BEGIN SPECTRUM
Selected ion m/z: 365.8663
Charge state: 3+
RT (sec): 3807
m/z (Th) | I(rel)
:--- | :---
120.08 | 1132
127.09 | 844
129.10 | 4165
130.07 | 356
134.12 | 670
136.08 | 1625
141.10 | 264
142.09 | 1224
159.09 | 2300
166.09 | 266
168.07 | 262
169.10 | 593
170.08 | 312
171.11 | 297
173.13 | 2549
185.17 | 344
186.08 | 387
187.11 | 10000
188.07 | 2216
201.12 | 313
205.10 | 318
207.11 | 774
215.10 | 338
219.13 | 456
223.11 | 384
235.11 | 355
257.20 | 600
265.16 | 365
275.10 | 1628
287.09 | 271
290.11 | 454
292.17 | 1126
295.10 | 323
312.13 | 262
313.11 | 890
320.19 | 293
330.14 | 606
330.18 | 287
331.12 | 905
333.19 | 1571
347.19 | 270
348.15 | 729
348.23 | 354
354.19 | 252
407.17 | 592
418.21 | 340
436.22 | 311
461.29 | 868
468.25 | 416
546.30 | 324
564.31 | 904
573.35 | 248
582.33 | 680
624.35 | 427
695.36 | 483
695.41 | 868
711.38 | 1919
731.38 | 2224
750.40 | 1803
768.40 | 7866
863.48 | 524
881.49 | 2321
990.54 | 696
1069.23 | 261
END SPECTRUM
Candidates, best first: {"DVIGSYKKW": 0.99}
Mods: none
Chemical formula: C52H78N12O14
Calculated monoisotopic mass: 1094.5760 Da
Precursor mass error: +0.9 ppm
Intensity explained: 51%
Protein match: Necdin (NDN, Q99608)
Position in protein: 127-135
Organism: Homo sapiens
Measured neutral mass: 1094.577 Da
Residues whose order the peaks leave open: D1-V2
Peak identities: 187.11 (a(2)), 768.40 (y(6)), 881.49 (y(7)), 159.09 (imm W), 711.38 (y(5)), 750.40 (y(6)-H2O), 136.08 (imm Y), 333.19 (y(2)), 292.17 (int. YK), 461.29 (y(3)), 257.20 (int. KK), 863.48 (y(7)-H2O), 624.35 (y(4)), 215.10 (b(2)), 205.10 (y(1)), 436.22 (int. GSYK), 171.11 (int. IG), 347.19 (y(5)-H2O^2+)

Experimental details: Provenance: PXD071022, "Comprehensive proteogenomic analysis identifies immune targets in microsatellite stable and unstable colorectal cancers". Sampled organism(s): Homo sapiens. The sample: material: primary tumor tissue (large intestine); clinical group: colorectal adenocarcinoma; extract: HLA class I peptides (W6/32 immunoprecipitation). There was no protease digestion in this experiment. The experiment used Orbitrap Ascend as its mass spectrometer.